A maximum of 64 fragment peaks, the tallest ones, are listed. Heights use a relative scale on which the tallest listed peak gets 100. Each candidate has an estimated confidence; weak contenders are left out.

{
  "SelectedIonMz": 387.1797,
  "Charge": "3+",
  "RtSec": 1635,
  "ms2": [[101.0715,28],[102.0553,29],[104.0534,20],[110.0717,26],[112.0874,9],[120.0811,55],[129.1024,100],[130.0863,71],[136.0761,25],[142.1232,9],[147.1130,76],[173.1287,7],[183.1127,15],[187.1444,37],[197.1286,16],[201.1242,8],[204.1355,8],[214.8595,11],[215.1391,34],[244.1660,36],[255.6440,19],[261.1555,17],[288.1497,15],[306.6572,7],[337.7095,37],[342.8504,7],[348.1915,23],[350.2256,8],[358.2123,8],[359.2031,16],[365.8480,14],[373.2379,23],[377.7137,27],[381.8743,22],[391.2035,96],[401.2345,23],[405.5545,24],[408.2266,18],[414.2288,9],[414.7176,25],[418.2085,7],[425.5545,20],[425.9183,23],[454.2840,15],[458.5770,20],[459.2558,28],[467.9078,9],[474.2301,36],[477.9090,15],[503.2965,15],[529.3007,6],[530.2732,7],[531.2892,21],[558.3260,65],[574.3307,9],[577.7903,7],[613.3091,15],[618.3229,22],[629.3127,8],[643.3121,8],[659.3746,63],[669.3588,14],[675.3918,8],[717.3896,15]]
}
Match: RTTDMM(+15.99)FGGK (confidence 50%) / RTTDM(+15.99)MFGGK (confidence 45%)
Same sequence; the site is what is uncertain.
Observed mass: 1158.517 Da
Peak assignments for the leading candidate: 147.1130 (y1); 204.1355 (y2); 261.1555 (y3); 408.2266 (y4); 359.2031 (b3); 474.2301 (b4); 129.1024 (y1-18); 130.0863 (y1-17); 365.8480 (parent-64^3+); 104.0534 (immonium M); 112.0874 (immonium R-17); 120.0811 (immonium F)
Probable co-eluting peptide: RMIETAQVDERAK/4 at m/z 387.46, with 288.1497 (b2); 401.2345 (b3); 503.2965 (y4); 530.2732 (b4); 618.3229 (y5); 717.3896 (y6)

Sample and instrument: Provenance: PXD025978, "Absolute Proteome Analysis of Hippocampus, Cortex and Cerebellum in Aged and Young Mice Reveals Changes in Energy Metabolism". Organism of origin: Mus musculus. The sample: strain: C57BL/10J; extract: SDS lysate, MED FASP LysC and trypsin digest. Digestion enzyme: trypsin. Spectra were recorded on Q Exactive HF using HCD fragmentation.